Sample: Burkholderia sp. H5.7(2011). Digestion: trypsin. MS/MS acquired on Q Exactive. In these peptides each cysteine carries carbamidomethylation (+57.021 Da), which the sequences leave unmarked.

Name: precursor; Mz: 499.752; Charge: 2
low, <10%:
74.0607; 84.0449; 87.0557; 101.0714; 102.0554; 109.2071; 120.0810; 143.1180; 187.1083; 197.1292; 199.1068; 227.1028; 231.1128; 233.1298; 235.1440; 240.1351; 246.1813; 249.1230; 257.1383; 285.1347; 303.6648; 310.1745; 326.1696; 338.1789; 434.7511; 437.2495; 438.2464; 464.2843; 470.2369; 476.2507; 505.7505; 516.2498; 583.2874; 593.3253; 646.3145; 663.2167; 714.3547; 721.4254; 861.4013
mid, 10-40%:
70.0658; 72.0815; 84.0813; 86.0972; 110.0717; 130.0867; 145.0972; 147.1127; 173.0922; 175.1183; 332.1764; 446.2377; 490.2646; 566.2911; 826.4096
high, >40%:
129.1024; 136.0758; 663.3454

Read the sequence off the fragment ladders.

With a charge of 2+, the precursor at m/z 499.752 amounts to 997.489 Da as a neutral molecule.

The y-ion series, read from the C-terminus, with a start of 19.018 (water plus a proton):
y1 175.1183: +156.1005 = R
y2 338.1789: +163.0606 = Y
y3 437.2495: +99.0706 = V
y4 566.2911: +129.0416 = E
y5 663.3454: +97.0543 = P
y6 826.4096: +163.0642 = Y
Mass difference, last y ion to MH+: 172.09 = a gap that may be A + T (this step gives no order)

The steps fix <gap 172.09>YPEVYR, where a mass stands for residues that they leave open.

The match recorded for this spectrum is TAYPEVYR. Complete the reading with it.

- TA: calculated 172.085, observed 172.09
Peptide mass: 997.487 Da (calculated).

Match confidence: firm
Identified fragments:
175.1183 y1 +R
338.1789 y2 +Y
437.2495 y3 +V
566.2911 y4 +E
663.3454 y5 +P
332.1764 y5(2+)
826.4096 y6 +Y
173.0922 b2 +TA
646.3145 y5-17
74.0607 a1
145.0972 a2
199.1068 internal PE-28
227.1028 internal PE
326.1696 internal PEV
70.0658 immonium P
72.0815 immonium V
84.0449 immonium E-18
102.0554 immonium E
136.0758 immonium Y